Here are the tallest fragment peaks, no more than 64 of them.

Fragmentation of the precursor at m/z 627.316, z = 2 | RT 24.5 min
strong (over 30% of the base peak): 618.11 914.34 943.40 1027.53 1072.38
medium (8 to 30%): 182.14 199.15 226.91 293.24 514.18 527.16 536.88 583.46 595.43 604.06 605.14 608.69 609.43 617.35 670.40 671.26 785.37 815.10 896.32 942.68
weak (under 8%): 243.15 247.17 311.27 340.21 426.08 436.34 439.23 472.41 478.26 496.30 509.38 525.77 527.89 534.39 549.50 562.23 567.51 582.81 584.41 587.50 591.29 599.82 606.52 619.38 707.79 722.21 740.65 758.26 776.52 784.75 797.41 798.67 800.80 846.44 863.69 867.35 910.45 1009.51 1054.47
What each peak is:
y1 +Y 182.14
y2 +E 311.27
y3 +K 439.23
y4 +G 496.30
y5 +S 583.46
y6 +S 670.40
y7 +D 785.37
y8 +E 914.34
y9 +I 1027.53
y9^2+ 514.18
b2 +LI 226.91
b3 +I 340.21
b7 758.26
b9 +GK 943.40
b10 +E 1072.38
b10^2+ 536.88
y4-H2O 478.26
y8-H2O 896.32
y9-H2O 1009.51
b8-H2O 797.41
b10-H2O 1054.47
a2 199.15
precursor-H2O^2+ 618.11
Likeliest peptide: LIIEDSSGKEY
Probability: 0.99
Not ruled out: none
Modified residues: none
Chemical formula: C55H88N12O21
Theoretical neutral mass: 1252.6187 Da
Bond coverage: 9 of 10
Protein match: SLH domain-containing protein (CLNEO_25640, A0A136WC10)
Species: Anaerotignum neopropionicum
Precursor neutral mass: 1252.617 Da
Peptide ends: one end was not made by the enzyme
Residues the ladder does not order: none

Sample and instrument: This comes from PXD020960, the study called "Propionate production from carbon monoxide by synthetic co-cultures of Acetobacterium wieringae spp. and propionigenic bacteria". The study's record names Acetobacterium wieringae and Anaerotignum neopropionicum DSM 3847. Sample details: strain: Acetobacterium wieringae strain JM + Anaerotignum neopropionicum DSM 3847; material: cell pellet; treatment: carbon monoxide with 20 mM acetate; medium: basal medium with 1 mM formate, 0.1 g/L yeast extract, 20 mM acetate, CO/N2/CO2 (50:30:20) headspace; time: day 15; extract: SDS lysate, in-gel trypsin digest; fraction: gel slice 1. Digestion protease: trypsin. These are CID spectra acquired on LTQ Orbitrap. The fragment scans are low resolution (about ±0.5 m/z).